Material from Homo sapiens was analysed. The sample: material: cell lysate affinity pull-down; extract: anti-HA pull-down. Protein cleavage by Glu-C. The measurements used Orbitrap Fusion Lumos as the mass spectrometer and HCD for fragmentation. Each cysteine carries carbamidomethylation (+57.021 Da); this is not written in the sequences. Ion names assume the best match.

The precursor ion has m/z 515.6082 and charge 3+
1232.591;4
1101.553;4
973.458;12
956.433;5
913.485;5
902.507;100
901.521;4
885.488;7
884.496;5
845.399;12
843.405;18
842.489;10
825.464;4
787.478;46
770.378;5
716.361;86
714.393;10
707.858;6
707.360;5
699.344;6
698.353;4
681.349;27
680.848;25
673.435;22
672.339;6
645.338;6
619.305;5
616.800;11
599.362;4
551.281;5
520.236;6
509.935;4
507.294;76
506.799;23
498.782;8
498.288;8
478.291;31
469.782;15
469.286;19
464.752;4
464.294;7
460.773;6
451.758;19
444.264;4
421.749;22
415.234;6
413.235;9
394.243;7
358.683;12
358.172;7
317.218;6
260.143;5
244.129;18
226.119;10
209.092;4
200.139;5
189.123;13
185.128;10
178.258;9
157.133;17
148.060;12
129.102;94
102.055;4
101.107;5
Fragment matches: {"148.06": "y1", "520.24": "y4", "619.31": "y5", "716.36": "y6", "358.68": "y6 2+", "845.40": "y7", "973.46": "y8", "1101.55": "y9", "551.28": "y9 2+", "1232.59": "y10", "616.80": "y10 2+", "680.85": "y11 2+", "185.13": "b2", "444.26": "b4", "415.23": "b7 2+", "698.35": "y6-H2O", "956.43": "y8-NH3", "672.34": "y11-NH3 2+", "707.36": "y12-H2O 2+", "707.86": "y12-NH3 2+", "157.13": "a2", "509.94": "prec-NH3 3+", "101.11": "immonium K", "102.06": "immonium E", "681.35": "y11 2+ iso1"}
Assignment: LAKMKQEPVRSEE (near certain, 99%)
Modified residues: none | Chemical formula: C65H113N19O22S | Theoretical neutral mass: 1543.8028 Da | Mass error: -0.0 ppm | Intensity explained: 30% | Backbone bonds with an ion: 9 of 12 | Organism: Homo sapiens | Measured neutral mass: 1543.803 Da | Order not shown by the fragments: L1-A2, R10-E12